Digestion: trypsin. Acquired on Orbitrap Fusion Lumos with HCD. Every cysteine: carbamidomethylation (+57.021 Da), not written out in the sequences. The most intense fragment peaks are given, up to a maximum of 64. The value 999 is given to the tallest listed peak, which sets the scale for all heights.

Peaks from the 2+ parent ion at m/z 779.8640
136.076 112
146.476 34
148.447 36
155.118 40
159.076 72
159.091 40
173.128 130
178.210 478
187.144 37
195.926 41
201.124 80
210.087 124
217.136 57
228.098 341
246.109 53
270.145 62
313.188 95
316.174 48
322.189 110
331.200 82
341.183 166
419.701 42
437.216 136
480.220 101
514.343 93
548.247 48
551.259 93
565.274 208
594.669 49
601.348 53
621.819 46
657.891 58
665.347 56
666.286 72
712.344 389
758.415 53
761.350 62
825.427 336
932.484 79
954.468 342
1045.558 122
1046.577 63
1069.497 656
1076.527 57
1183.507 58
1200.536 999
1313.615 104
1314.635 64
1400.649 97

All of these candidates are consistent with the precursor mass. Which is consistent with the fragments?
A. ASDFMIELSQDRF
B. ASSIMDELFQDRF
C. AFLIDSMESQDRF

Option B: ASSIMDELFQDRF. b and y ions that find a matching peak: 5 for A, 12 for B and 3 for C.

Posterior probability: 99%
What each peak is: 322.189 y2 | 437.216 y3 | 565.274 y4 | 712.344 y5 | 825.427 y6 | 954.468 y7 | 1069.497 y8 | 1200.536 y9 | 1313.615 y10 | 1400.649 y11 | 159.076 b2 | 246.109 b3 | 548.247 y4-NH3 | 1183.507 y9-NH3 | 228.098 b3-H2O | 341.183 b4-H2O | 173.128 internal-SI-CO | 201.124 internal-SI